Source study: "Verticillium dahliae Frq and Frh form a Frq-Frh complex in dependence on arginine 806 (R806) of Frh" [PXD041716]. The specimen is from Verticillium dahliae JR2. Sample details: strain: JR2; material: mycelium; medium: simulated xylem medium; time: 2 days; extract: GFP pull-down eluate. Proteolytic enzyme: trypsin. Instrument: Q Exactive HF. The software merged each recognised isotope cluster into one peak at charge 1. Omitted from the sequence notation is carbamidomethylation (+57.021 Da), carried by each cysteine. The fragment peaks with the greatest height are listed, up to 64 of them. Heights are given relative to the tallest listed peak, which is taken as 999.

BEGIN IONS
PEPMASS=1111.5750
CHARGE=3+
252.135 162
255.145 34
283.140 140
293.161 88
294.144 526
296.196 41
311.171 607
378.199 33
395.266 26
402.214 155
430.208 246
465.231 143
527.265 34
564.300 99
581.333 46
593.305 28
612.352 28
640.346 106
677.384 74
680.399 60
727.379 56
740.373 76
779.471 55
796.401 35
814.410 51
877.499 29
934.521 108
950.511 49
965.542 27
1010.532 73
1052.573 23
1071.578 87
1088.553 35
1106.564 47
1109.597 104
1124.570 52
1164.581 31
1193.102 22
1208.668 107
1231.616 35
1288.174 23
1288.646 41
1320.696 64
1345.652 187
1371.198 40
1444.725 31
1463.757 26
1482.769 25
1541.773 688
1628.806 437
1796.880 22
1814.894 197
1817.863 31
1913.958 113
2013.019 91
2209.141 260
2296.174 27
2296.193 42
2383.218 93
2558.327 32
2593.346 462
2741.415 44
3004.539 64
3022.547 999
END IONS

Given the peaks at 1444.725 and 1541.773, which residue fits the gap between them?
The interval measures 97.048 and matches proline (P), residue mass 97.053.

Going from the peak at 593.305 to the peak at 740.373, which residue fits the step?
Peak-to-peak difference 147.068; matches phenylalanine (F), residue mass 147.068.

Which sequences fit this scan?
  NPVPGGAFPISSPVVVWSPVGGCHGSIIVSSGSK, probability 0.99

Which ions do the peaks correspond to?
[(378.199, "y4"), (465.231, "y5"), (564.300, "y6"), (677.384, "y7"), (877.499, "y9"), (934.521, "y10"), (1071.578, "y11"), (1231.616, "y12"), (1345.652, "y14"), (1444.725, "y15"), (1541.773, "y16"), (1628.806, "y17"), (1814.894, "y18"), (1913.958, "y19"), (2013.019, "y20"), (2209.141, "y22"), (2296.174, "y23"), (2383.218, "y24"), (2593.346, "y26"), (3022.547, "y31"), (311.171, "b3"), (593.305, "b7"), (740.373, "b8"), (950.511, "b10"), (1124.570, "b12"), (1320.696, "b14"), (1796.880, "y18-18"), (1288.174, "y26-18^2+"), (3004.539, "y31-18"), (293.161, "b3-18"), (294.144, "b3-17"), (1106.564, "b12-18"), (283.140, "internal-PGGA"), (296.196, "internal-PVV"), (395.266, "internal-PVVV"), (430.208, "internal-PGGAF"), (527.265, "internal-PGGAFP"), (581.333, "internal-PISSPV")]

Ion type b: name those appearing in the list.
b3, b7, b8, b10, b12 and b14.

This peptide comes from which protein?
Glycoside hydrolase family 93 protein (BJF96_g1908, A0AA44WNX4), residues 279 to 312 (shared; other genes: 1).